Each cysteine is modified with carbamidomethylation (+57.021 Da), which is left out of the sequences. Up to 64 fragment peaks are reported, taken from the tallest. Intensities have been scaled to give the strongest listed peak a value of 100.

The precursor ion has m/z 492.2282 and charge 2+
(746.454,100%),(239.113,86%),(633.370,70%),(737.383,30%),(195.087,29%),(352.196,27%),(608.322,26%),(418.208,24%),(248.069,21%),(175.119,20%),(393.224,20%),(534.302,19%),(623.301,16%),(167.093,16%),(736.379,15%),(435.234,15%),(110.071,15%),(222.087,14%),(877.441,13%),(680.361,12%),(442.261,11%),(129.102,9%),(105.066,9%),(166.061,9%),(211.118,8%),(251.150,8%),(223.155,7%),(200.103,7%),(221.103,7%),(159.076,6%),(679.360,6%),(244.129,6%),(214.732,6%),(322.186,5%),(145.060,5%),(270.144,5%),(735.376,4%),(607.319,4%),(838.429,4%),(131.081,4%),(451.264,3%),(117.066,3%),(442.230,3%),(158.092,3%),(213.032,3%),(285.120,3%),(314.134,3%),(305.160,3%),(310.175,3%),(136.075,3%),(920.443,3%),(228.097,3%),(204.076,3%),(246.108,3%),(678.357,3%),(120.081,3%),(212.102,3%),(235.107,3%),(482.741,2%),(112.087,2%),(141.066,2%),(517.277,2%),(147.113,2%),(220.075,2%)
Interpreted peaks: 310.18 (y(2) +KY); 623.30 (y(5) +PTD); 736.38 (y(6) +I); 248.07 (b(2) +SC); 220.08 (a(2)); 136.08 (immonium Y)
First choice: SCIPTDKY (very low, 30%); else other (moderate, 70%)
Observed mass: 982.442 Da

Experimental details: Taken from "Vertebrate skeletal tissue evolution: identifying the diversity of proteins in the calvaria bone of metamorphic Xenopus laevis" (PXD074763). The biological source of the sample is Xenopus laevis. Stage NF60 calvaria cleaned with collagenase/trypsin and dried, chondroitinase-treated, then extracted sequentially with 4 M guanidine (E1) and 0.5 M EDTA (E2). SP3 cleanup and trypsin digestion, reversed-phase nanoLC on UltiMate 3000 with Q Exactive HF-X, HCD. Conditions of this sample: material: calvaria bone (frontoparietal); time: stage NF60 (metamorphic tadpole). Proteolysis: trypsin. Data acquired on Q Exactive HF-X. Processing: isotope clusters collapsed and converted to charge 1; other peaks left as measured.